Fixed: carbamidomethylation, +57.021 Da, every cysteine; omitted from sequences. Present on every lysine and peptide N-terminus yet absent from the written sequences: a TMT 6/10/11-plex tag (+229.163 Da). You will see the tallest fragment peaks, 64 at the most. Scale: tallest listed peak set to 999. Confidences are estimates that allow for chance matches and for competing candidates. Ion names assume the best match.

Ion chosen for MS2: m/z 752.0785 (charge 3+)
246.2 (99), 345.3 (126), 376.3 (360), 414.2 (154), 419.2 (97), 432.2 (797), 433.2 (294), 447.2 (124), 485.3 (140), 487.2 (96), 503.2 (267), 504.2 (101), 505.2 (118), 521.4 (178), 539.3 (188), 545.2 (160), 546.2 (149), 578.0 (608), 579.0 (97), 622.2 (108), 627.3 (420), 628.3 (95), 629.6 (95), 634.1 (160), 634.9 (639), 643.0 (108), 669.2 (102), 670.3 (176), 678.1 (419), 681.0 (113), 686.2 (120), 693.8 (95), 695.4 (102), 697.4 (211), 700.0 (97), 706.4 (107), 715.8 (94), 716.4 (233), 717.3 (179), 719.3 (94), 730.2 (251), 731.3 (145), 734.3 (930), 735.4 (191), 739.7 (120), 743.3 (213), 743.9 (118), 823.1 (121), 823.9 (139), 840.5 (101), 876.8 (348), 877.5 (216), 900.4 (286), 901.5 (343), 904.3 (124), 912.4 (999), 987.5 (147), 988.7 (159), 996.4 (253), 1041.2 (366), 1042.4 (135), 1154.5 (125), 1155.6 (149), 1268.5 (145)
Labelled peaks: 246.2 -> y2 | 345.3 -> y3 | 432.2 -> y4 | 503.2 -> y5 | 730.2 -> y7 | 900.4 -> y9 | 987.5 -> y10 | 643.0 -> y13++ | 716.4 -> y14++ | 1154.5 -> b8 | 578.0 -> b8++ | 678.1 -> b10++ | 706.4 -> b11++ | 876.8 -> b14++ | 912.4 -> b15++ | 697.4 -> b11-H2O++ | 433.2 -> y4 isotope | 504.2 -> y5 isotope | 731.3 -> y7 isotope
Possible identities:
#1 NFNSMFAIISGLNLASVAR (99%)
Modifications: only the fixed ones
Precursor error: -0.3 ppm
Matched intensity: 40%
Bond coverage: 11 of 18
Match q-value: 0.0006
Protein: Rap guanine nucleotide exchange factor 6 (RAPGEF6, Q8TEU7)
Organism: Homo sapiens
Precursor neutral mass: 2253.214 Da
Order not fixed by the main ion series: N1-M5, A7-I8, N13-L14, A18-R19

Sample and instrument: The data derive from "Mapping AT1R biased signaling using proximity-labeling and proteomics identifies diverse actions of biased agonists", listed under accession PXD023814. Organism: Homo sapiens. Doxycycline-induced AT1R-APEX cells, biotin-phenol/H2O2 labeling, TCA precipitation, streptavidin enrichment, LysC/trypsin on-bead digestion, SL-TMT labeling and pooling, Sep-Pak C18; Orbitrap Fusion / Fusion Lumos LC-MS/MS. Digestion was done with trypsin. Peptides were fragmented with CID. Fragment masses are of low resolution, good to about 0.5 m/z.